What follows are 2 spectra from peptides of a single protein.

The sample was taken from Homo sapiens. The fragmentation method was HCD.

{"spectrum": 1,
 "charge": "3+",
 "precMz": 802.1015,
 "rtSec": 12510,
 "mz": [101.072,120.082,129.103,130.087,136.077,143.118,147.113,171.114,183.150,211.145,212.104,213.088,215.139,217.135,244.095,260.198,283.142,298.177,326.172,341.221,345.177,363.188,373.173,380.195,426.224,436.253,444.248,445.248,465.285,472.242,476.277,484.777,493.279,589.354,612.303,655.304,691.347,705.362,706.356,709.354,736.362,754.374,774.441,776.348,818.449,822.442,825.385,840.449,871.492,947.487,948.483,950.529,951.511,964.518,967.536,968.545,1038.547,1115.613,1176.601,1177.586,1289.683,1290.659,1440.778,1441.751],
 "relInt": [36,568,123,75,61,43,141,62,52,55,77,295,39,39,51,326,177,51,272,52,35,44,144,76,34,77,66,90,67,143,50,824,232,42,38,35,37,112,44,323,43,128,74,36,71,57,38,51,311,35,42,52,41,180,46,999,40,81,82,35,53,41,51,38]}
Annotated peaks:
mz,ion
147.113,y1
260.198,y2
476.277,y4
589.354,y5
774.441,y7
871.492,y8
436.253,y8++
968.545,y9
484.777,y9++
1115.613,y10
1440.778,y13
171.114,b2
373.173,b4
472.242,b5
754.374,b8
964.518,b10
1176.601,b12
1289.683,b13
129.103,y1-H2O
130.087,y1-NH3
950.529,y9-H2O
951.511,y9-NH3
736.362,b8-H2O
947.487,b10-NH3
143.118,a2
345.177,a4
444.248,a5
183.150,internal PI-CO
211.145,internal PI
212.104,internal PN
213.088,internal PD
215.139,internal IT
283.142,internal PNA
326.172,internal IPD
380.195,internal PNAP
493.279,internal PNAPI
612.303,internal PGQITD
101.072,immonium Q
120.082,immonium F
Sequence: VASDVPNAPIPDLFPPGQITDLK - 0.99

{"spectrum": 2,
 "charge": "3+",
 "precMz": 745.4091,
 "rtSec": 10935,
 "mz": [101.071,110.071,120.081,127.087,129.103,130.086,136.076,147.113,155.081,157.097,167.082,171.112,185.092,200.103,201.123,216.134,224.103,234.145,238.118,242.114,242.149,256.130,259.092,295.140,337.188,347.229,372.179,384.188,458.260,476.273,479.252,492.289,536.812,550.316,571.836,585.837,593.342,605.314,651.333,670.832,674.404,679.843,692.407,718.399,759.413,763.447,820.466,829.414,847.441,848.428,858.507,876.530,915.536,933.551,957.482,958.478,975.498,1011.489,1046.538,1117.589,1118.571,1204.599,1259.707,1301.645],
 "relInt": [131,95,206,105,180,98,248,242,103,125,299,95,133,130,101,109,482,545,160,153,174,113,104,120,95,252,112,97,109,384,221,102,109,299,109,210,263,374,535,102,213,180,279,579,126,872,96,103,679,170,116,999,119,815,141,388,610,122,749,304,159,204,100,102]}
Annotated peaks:
mz,ion
147.113,y1
234.145,y2
347.229,y3
476.273,y4
605.314,y5
718.399,y6
847.441,y7
975.498,y8
1046.538,y9
1204.599,y11
1301.645,y12
651.333,y12++
679.843,y13++
242.149,b3
492.289,b5
593.342,b6
692.407,b7
763.447,b8
876.530,b9
933.551,b10
1259.707,b14
129.103,y1-H2O
130.086,y1-NH3
216.134,y2-H2O
458.260,y4-H2O
957.482,y8-H2O
958.478,y8-NH3
479.252,y8-H2O++
670.832,y13-H2O++
674.404,b7-H2O
915.536,b10-H2O
550.316,b12-H2O++
585.837,b13-H2O++
101.071,a2
127.087,internal GP-CO
155.081,internal GP
157.097,internal PS-CO
167.082,internal PS-H2O
171.112,internal VA
185.092,internal PS
200.103,internal AQ
201.123,internal TV
224.103,internal GPS-H2O
238.118,internal PSA-H2O
242.114,internal GPS
256.130,internal PSA
259.092,internal EE
372.179,internal ELE
110.071,immonium H
Sequence: GAIIHTVALGPSAAQELEELSK - 0.99

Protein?
Calcium-activated chloride channel regulator 1 (CLCA1, A8K7I4).

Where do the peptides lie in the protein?
GAIIHTVALGPSAAQELEELSK (429-450), VASDVPNAPIPDLFPPGQITDLK (738-760).

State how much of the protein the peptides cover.
Of the 914 residues in the protein, the peptides cover 45, or 5%.